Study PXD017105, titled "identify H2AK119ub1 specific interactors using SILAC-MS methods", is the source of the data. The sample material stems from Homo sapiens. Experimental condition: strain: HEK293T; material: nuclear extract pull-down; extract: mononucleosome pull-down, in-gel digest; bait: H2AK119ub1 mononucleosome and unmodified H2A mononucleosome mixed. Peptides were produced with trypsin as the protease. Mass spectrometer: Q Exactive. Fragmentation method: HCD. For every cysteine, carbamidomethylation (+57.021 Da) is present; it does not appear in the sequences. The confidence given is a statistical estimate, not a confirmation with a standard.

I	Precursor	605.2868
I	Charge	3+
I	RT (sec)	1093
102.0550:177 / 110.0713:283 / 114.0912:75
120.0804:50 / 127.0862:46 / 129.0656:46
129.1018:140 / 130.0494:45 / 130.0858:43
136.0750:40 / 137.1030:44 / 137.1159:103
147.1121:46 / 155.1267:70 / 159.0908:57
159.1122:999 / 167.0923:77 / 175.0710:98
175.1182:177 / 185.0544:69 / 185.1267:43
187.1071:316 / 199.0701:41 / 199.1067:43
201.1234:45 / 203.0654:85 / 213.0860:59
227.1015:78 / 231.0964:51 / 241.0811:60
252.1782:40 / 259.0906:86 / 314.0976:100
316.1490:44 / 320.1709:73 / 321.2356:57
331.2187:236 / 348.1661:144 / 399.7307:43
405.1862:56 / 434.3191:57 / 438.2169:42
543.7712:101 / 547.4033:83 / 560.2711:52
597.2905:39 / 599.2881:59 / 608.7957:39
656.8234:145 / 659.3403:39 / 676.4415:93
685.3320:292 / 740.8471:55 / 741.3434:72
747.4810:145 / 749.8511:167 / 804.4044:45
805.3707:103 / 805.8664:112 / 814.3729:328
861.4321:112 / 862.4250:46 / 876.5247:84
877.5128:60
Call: SVEEGPECQGPVVDRR
Conf.: 0.99
PTMs: only the fixed ones | Elemental formula: C73H120N24O28S | Share of listed intensity explained: 55% | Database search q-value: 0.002 | From protein: DNA-directed RNA polymerase I subunit RPA12 (POLR1H, Q9P1U0) | Cleavage: one end was not made by the enzyme | Order not fixed by the main ion series: S1-V2, P6-E7, C8-Q9, G10-D14
Labelled peaks: 175.1182 [y1], 331.2187 [y2], 399.7307 [y7++], 543.7712 [y9++], 656.8234 [y11++], 685.3320 [y12++], 749.8511 [y13++], 814.3729 [y14++], 187.1071 [b2], 316.1490 [b3], 740.8471 [y13-H2O++], 741.3434 [y13-NH3++], 805.3707 [y14-H2O++], 805.8664 [y14-NH3++], 159.1122 [a2], 199.1067 [internal PE-CO], 227.1015 [internal PE], 231.0964 [internal EE-CO], 241.0811 [internal EE-H2O], 259.0906 [internal EE], 102.0550 [imm. E]